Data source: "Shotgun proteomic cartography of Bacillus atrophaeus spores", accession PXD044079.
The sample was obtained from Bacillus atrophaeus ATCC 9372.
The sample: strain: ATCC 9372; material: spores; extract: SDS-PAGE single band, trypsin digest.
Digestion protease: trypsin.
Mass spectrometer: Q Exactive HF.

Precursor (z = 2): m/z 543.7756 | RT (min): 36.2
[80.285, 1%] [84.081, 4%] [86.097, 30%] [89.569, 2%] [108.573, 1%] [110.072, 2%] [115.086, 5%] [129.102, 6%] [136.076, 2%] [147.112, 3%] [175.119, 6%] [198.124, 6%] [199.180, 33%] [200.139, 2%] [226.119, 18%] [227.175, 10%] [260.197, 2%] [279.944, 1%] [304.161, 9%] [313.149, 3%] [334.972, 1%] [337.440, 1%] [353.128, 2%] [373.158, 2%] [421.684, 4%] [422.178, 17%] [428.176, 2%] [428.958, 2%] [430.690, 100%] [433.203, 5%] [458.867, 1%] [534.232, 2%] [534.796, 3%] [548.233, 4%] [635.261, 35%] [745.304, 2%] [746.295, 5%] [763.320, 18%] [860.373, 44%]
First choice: LLPQSDEER
Assignment confidence: 99%
Cleavages seen: 7 of 8
Taxon: Bacillus atrophaeus
Precursor neutral mass: 1085.537 Da
Residues whose order the peaks leave open: none
Identified fragments: [(86.097, "Imm-L/I"), (175.119, "y1"), (198.124, "PQ-CO internal"), (199.180, "a2"), (226.119, "PQ internal"), (227.175, "b2"), (304.161, "y2"), (313.149, "PQS internal"), (373.158, "y6-H2O²⁺"), (421.684, "y7-H2O²⁺"), (422.178, "y7-NH3²⁺"), (428.176, "PQSD internal"), (430.690, "y7²⁺"), (433.203, "y3"), (548.233, "y4"), (635.261, "y5"), (745.304, "y6-H2O"), (746.295, "y6-NH3"), (763.320, "y6"), (860.373, "y7")]